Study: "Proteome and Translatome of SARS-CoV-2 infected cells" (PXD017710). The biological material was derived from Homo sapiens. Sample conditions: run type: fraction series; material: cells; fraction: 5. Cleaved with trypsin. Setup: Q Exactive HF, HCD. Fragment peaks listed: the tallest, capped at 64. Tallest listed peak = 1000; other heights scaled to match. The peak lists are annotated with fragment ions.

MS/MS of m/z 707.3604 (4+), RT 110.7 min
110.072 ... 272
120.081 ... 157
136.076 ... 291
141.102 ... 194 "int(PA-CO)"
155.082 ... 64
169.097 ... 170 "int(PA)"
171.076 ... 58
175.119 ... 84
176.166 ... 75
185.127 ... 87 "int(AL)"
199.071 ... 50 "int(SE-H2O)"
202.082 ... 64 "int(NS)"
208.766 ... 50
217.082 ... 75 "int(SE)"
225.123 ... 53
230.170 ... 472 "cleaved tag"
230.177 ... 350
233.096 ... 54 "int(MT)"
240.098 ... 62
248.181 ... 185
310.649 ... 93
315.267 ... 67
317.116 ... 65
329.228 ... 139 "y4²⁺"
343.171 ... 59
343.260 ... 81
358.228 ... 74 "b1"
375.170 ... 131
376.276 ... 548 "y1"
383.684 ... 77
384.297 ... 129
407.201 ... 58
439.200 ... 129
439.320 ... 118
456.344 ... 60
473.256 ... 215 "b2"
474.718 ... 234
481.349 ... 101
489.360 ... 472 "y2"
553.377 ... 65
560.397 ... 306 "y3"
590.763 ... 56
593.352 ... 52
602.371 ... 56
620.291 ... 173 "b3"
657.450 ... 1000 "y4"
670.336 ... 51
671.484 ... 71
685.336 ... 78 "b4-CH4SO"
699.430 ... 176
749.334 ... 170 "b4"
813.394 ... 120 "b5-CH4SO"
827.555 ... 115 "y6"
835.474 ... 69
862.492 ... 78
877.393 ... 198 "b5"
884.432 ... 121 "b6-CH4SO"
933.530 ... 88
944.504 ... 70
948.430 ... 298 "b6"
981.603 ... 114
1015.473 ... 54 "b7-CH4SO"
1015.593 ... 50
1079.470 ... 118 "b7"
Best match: (tmt)-QDM(ox)EQAMTSSEMANSLGLPALK(tmt)
Posterior probability: 99%
Mods: a TMT 6/10/11-plex tag on the N-terminus, oxidation on M3 and a TMT 6/10/11-plex tag on K22
Elemental formula: C112[13C]8H202N28[15N]2O41S3
Error: +3.9 ppm
Matched intensity: 57%
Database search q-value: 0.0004
From protein: ADP-ribosylation factor-like protein 1 (ARL1, P40616)
Location: 128-149
Organism: Homo sapiens
Observed mass: 2825.412 Da
Residues the ladder does not order: T8-L16, G17-L18